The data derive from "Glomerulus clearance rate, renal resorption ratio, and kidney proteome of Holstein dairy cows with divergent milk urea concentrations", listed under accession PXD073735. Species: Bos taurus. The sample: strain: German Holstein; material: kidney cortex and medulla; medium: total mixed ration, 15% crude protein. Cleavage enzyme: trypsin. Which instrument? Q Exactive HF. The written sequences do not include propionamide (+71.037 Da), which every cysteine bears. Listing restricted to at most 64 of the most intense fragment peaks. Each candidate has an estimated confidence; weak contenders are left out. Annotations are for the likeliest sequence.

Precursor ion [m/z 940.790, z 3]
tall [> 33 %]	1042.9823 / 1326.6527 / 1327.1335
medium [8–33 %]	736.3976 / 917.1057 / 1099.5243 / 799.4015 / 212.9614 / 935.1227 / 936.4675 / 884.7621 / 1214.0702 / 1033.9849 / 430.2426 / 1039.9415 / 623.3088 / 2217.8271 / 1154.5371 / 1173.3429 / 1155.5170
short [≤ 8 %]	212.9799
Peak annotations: 430.2426 = y_4+ | 799.4015 = y_9+ | 936.4675 = y_10+ +H | 1042.9823 = y_24++ | 1099.5243 = y_25++ +L | 1214.0702 = y_27++ +TQ | 1326.6527 = y_29++ +PQ | 884.7621 = y_29+++ | 917.1057 = y_30+++ +P | 623.3088 = b_6+ | 736.3976 = b_7+ +L | 1033.9849 = y_24-H2O++ | 1154.5371 = y_26-H2O++ | 935.1227 = parent-NH3+++
Top candidate: APPQTQLPSGASSGTGSTSATHGGGPTPGTR [tentative, 60%]
Measured neutral mass: 2819.348 Da